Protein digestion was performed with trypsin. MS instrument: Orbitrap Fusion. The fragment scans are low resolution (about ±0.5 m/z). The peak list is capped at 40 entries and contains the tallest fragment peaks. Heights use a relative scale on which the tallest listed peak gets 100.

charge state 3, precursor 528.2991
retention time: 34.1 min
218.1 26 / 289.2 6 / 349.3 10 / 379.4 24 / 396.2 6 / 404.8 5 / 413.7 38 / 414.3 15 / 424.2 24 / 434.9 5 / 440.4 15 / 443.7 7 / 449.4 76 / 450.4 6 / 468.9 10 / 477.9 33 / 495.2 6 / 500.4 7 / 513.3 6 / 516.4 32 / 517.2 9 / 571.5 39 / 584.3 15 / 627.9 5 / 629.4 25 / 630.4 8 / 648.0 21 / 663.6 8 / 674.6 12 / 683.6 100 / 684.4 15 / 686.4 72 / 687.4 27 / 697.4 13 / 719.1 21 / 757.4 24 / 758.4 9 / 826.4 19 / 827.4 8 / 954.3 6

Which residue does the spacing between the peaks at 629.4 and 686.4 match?
A difference of 57.0 is observed; it matches glycine (G), residue mass 57.0.

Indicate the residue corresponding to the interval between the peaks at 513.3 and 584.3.
The interval measures 71.0 and matches alanine (A), residue mass 71.0.

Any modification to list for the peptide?
No, nothing to report.

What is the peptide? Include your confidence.
1) EQAIAALEAGINIAAK 99%

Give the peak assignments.
683.6 -> b14++; 449.4 -> b9++; 686.4 -> y7; 571.5 -> y12++; 413.7 -> b8++; 477.9 -> b10++; 516.4 -> y5; 687.4 -> y7 13C; 218.1 -> y2; 629.4 -> y6; 379.4 -> y8++; 424.2 -> b4-H2O; 757.4 -> y8; 719.1 -> b15++ or y15-NH3++; 648.0 -> b13++; 826.4 -> b8; 440.4 -> b9-H2O++; 584.3 -> b6; 697.4 -> b7; 674.6 -> b14-H2O++; 468.9 -> b10-H2O++; 349.3 -> b7++; 517.2 -> y5 13C; 758.4 -> y8 13C; 827.4 -> b8 13C; 630.4 -> y6 13C; 663.6 -> y14++; 500.4 -> y10++; 443.7 -> y9++; 289.2 -> y3; 513.3 -> b5; 495.2 -> b5-H2O; 954.3 -> b10; 404.8 -> b8-H2O++; 434.9 -> y9-H2O++; 627.9 -> y13++